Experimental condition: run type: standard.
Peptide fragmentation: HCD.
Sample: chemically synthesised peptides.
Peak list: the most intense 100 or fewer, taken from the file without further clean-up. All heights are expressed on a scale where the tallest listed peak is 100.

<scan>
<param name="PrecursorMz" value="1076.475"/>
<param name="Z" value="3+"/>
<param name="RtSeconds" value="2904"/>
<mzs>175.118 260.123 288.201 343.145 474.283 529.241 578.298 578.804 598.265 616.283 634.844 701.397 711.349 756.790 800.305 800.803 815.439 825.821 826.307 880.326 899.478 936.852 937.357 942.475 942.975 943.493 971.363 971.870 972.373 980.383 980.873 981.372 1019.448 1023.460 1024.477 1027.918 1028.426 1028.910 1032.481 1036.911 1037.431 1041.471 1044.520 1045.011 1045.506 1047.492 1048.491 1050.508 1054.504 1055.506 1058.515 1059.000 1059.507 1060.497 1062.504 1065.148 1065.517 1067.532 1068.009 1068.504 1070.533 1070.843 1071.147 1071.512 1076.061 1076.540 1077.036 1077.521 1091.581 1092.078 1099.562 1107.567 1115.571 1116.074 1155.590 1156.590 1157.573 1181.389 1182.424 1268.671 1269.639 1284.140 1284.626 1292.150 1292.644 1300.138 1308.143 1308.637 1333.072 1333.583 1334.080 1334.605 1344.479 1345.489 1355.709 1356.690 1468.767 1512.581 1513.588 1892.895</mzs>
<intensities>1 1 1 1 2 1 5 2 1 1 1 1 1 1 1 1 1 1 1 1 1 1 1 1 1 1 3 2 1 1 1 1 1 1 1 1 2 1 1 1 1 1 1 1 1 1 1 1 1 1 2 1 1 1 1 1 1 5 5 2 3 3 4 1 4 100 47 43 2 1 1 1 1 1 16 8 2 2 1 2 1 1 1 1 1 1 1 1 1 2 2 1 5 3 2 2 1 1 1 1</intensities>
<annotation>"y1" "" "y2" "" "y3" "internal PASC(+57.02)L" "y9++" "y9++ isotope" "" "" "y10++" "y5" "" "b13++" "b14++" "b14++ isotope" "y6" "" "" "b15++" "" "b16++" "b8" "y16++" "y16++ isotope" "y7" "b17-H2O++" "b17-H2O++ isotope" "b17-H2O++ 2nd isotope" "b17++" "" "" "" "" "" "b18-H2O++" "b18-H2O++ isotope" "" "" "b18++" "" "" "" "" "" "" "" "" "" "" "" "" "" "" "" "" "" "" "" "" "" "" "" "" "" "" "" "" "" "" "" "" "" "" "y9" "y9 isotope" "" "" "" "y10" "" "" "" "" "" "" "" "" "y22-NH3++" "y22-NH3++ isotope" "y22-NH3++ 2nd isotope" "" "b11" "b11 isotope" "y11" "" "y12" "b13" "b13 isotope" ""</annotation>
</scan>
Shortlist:
1. DGGC(+57.02)REDFEDYPASC(+57.02)LSLPDQNNIWIR, 99%
Monoisotopic mass: 3226.4084 Da; Intensity explained: 22%; Observed mass: 3226.403 Da; Residues the ladder does not order: D1-F8, E9-Y11, P12-A13, P19-D20, N23-I24